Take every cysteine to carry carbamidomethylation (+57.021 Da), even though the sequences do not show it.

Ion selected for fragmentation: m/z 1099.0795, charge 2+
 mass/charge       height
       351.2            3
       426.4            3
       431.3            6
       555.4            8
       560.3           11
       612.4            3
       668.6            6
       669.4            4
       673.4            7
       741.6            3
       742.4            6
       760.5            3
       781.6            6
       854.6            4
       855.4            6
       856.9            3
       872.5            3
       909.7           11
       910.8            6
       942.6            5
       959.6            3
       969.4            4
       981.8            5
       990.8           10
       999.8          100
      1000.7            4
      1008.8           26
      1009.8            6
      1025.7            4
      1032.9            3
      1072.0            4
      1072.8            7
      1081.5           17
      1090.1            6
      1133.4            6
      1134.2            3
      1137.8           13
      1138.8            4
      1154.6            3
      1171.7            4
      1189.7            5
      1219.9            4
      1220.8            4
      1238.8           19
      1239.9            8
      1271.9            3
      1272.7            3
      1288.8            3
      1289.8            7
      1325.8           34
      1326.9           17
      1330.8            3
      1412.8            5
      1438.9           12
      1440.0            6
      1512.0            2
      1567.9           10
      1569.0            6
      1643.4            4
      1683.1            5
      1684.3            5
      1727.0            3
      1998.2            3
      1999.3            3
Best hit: QAPAFDELSTEVQILETGIK(+8.01) - almost certain, 99%
Mods: a heavy SILAC label on K20
Share of listed intensity explained: 76%
Backbone bonds with an ion: 13 of 19
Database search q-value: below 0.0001
Observed mass: 2196.144 Da
Order not fixed by the main ion series: Q1-A2, P3-F5, T17-K20
Marked peaks:
b4-NH3: 351.2
y4: 426.4
y5: 555.4
y10-H2O++: 560.3
b6-H2O: 612.4
y6: 668.6
b7-NH3: 742.4
y7: 781.6
b8-H2O: 854.6
b8-NH3: 855.4
b8: 872.5
y8: 909.7
y8 isotope: 910.8
b9-NH3: 942.6
b9: 959.6
y9-H2O or y18-H2O++: 990.8
y18++: 999.8
y9: 1008.8
y9 isotope: 1009.8
y10: 1137.8
y10 isotope: 1138.8
b11-H2O: 1171.7
b11: 1189.7
y11: 1238.8
y11 isotope: 1239.9
b12: 1288.8
y12: 1325.8
y12 isotope: 1326.9
y13: 1438.9
y13 isotope: 1440.0
b14-H2O: 1512.0
y14: 1567.9
y14 isotope: 1569.0
y15: 1683.1
y15 isotope: 1684.3
y18: 1998.2
y18 isotope: 1999.3

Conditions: Sampled organism(s): Staphylococcus aureus subsp. aureus str. Newman. Cleaved with trypsin. Fragmentation was carried out by CID. Fragments were measured at unit resolution, so match them within 0.5 m/z.